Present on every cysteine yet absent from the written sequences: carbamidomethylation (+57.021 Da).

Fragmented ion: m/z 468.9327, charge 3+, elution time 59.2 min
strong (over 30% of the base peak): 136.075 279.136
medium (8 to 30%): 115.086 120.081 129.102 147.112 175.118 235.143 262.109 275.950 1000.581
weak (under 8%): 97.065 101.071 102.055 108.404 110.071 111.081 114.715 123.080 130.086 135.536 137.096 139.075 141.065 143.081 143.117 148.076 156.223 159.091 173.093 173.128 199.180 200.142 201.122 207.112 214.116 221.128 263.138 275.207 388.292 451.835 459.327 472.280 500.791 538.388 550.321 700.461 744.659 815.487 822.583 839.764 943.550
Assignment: AAYVGGADLQALKK - firm, 99%
Mods: none; Elemental formula: C63H105N17O19; Calculated monoisotopic mass: 1403.7773 Da; Bond coverage: 10 of 13; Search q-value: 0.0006; Precursor neutral mass: 1403.776 Da; Order not shown by the fragments: G6-A7, L9-Q10
Assigned peaks: 101.071 immonium Q, 115.086 a2, 129.102 y1-H2O, 130.086 y1-NH3, 136.075 immonium Y, 143.081 b2, 147.112 y1, 214.116 internal VGG, 275.207 y2, 388.292 y3, 459.327 y4, 472.280 y9++, 500.791 y10++, 550.321 y11++, 700.461 y6, 815.487 y7, 943.550 y9, 1000.581 y10

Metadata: The protease used was trypsin. Run on Q Exactive, fragmented with HCD.